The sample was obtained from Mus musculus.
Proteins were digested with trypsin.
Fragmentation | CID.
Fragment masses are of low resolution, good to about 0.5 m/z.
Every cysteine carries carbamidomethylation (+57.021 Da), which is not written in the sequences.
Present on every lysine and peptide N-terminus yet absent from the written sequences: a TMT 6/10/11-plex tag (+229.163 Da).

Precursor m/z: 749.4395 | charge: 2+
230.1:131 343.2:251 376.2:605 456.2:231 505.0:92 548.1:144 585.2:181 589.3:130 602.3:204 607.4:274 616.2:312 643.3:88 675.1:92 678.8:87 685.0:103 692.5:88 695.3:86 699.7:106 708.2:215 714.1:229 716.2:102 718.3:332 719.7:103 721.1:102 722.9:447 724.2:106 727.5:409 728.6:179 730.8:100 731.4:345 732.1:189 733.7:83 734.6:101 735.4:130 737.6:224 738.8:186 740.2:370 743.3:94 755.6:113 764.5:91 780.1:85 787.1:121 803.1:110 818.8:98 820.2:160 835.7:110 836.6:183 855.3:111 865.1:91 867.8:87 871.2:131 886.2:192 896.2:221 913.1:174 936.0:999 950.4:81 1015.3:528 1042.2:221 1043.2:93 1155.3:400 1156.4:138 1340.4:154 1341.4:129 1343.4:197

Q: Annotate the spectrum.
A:
376.2 y1
548.1 y3
695.3 y4
1042.2 y6
1155.3 y7
343.2 b1
456.2 b2
585.2 b3
803.1 b4
950.4 b5
740.2 precursor-H2O^2+
1043.2 y6 isotope
1156.4 y7 isotope

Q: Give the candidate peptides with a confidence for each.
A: IIEW(+31.99)FTAK
Chance of being right: 90%

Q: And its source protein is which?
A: Ectonucleotide pyrophosphatase/phosphodiesterase family member 5 (Enpp5, Q9EQG7), residues 170 to 177.